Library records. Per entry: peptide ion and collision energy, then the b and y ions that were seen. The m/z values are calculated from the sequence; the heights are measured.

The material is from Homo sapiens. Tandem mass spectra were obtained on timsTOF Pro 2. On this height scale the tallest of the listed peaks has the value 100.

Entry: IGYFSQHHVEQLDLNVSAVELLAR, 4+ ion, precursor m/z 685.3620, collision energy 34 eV
```text
246.156, 53 (y2)
334.176, 21 (b3)
350.721, 39 (y6^2+)
359.240, 13 (y3)
429.756, 44 (y8^2+)
472.324, 41 (y4)
599.786, 22 (b10^2+)
601.367, 100 (y5)
663.815, 20 (b11^2+)
696.335, 12 (b6)
700.435, 100 (y6)
720.357, 6 (b12^2+)
771.472, 23 (y7)
777.870, 62 (b13^2+)
833.394, 6 (b7)
834.412, 36 (b14^2+)
858.504, 39 (y8)
891.434, 73 (b15^2+)
940.968, 32 (b16^2+)
957.573, 12 (y9)
970.453, 23 (b8)
1020.003, 23 (b18^2+)
1326.623, 13 (b11)
```

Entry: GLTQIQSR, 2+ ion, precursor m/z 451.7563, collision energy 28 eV
```text
262.151, 19 (y2)
272.160, 16 (b3)
390.210, 25 (y3)
400.219, 8 (b4)
503.294, 100 (y4)
513.303, 15 (b5)
631.352, 35 (y5)
732.400, 48 (y6)
```

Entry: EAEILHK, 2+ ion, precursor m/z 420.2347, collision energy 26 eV
```text
284.172, 59 (y2)
330.130, 71 (b3)
397.256, 67 (y3)
510.340, 100 (y4)
639.382, 26 (y5)
693.357, 13 (b6)
710.420, 53 (y6)
```

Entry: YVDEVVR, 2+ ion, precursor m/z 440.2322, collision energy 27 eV
```text
263.139, 2 (b2)
274.187, 3 (y2)
373.256, 12 (y3)
378.166, 11 (b3)
502.298, 36 (y4)
507.209, 5 (b4)
617.325, 100 (y5)
716.394, 55 (y6)
```

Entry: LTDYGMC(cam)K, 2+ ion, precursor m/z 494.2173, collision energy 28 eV
```text
307.143, 100 (y2)
330.166, 14 (b3)
438.184, 38 (y3)
495.205, 80 (y4)
550.251, 29 (b5)
658.269, 46 (y5)
773.296, 52 (y6)
874.343, 76 (y7)
```